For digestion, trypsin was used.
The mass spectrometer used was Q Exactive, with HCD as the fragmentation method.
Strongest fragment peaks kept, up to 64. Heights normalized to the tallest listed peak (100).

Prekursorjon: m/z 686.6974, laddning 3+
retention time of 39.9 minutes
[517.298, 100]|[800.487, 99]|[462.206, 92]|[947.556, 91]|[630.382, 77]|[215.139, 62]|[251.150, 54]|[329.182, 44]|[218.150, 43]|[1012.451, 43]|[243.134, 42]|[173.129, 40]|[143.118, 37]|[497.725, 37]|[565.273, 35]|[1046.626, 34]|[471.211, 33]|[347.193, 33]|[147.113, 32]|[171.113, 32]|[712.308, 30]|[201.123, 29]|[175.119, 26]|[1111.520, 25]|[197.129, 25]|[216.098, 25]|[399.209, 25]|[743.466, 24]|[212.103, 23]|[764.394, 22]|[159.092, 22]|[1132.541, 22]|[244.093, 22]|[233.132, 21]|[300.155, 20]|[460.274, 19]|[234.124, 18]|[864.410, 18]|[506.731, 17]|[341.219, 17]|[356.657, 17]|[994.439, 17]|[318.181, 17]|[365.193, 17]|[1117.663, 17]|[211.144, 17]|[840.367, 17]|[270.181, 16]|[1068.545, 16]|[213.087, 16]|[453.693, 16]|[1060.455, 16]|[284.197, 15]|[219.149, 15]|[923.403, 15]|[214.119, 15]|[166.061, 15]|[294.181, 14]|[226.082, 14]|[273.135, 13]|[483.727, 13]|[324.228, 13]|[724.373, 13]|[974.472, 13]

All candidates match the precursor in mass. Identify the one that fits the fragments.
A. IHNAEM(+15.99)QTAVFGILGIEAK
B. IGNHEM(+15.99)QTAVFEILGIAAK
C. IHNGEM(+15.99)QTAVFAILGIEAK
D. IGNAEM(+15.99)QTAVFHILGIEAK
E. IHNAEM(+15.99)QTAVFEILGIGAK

Answer: A (IHNAEM(+15.99)QTAVFGILGIEAK).

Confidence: 0.99
Identified fragments:
  147.113 y1 +K
  218.150 y2 +A
  347.193 y3 +E
  460.274 y4 +I
  517.298 y5 +G
  630.382 y6 +L
  743.466 y7 +I
  800.487 y8 +G
  947.556 y9 +F
  1046.626 y10 +V
  1117.663 y11 +A
  251.150 b2 +IH
  365.193 b3 +N
  565.273 b5 +AE
  712.308 b6 +M(+15.99)
  356.657 b6^2+
  840.367 b7 +Q
  471.211 b8^2+ +T
  1012.451 b9 +A
  506.731 b9^2+
  1111.520 b10 +V
  201.123 y2-17
  329.182 y3-18
  923.403 b8-18
  462.206 b8-18^2+
  994.439 b9-18
  497.725 b9-18^2+
  143.118 internal AV-28
  171.113 internal AV
  215.139 internal IE-28
  243.134 internal IE
  284.197 internal GIL
  300.155 internal GIE
  318.181 internal AVF
  341.219 internal GILG